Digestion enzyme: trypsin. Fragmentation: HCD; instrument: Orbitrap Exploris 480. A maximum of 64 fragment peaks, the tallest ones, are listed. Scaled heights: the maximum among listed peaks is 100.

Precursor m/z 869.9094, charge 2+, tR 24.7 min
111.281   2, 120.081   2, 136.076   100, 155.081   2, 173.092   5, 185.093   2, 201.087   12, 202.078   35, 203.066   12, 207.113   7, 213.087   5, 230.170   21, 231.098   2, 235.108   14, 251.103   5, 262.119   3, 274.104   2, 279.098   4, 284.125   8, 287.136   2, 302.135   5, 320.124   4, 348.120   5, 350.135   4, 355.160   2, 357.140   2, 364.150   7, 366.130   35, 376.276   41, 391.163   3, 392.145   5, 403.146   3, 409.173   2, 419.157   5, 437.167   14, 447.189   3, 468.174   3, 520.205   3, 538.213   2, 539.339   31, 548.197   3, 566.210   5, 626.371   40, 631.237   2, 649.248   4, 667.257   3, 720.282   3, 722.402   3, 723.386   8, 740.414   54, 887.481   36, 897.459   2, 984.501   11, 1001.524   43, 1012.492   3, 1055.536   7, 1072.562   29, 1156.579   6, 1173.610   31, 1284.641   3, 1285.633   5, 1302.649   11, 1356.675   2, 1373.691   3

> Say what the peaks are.
376.276,y1
539.339,y2
626.371,y3
740.414,y4
887.481,y5
1001.524,y6
1072.562,y7
1173.610,y8
1302.649,y9
1373.691,y10
203.066,b2
366.130,b3
437.167,b4
566.210,b5
667.257,b6
722.402,y4-H2O
723.386,y4-NH3
984.501,y6-NH3
1055.536,y7-NH3
1156.579,y8-NH3
1284.641,y9-H2O
1285.633,y9-NH3
1356.675,y10-NH3
348.120,b3-H2O
419.157,b4-H2O
548.197,b5-H2O
649.248,b6-H2O
720.282,b7-H2O
409.173,a4
538.213,a5
155.081,internal TA-H2O
173.092,internal TA
201.087,internal AE
207.113,internal YA-CO
213.087,internal ET-H2O
231.098,internal ET
235.108,internal YA
251.103,internal SY
262.119,internal NF
279.098,internal DY
284.125,internal AET-H2O
287.136,internal TAN
302.135,internal AET
350.135,internal DYA
364.150,internal YAE
120.081,immonium F
136.076,immonium Y
230.170,intact tag

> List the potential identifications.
{"SDYAETANFNSYK[+229.1629]": "99%"}

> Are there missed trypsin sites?
No missed sites.

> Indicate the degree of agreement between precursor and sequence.
The theoretical value, m/z 869.9097, yields a relative error of -0.4 ppm.

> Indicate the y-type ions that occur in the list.
y1, y2, y3, y4, y5, y6, y7, y8, y9 and y10.

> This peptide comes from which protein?
DUF4136 domain-containing protein (EG352_09660, A0A1Z3W945, Chryseobacterium indologenes), residues 26 to 38; number of other genes with the same peptide: 1.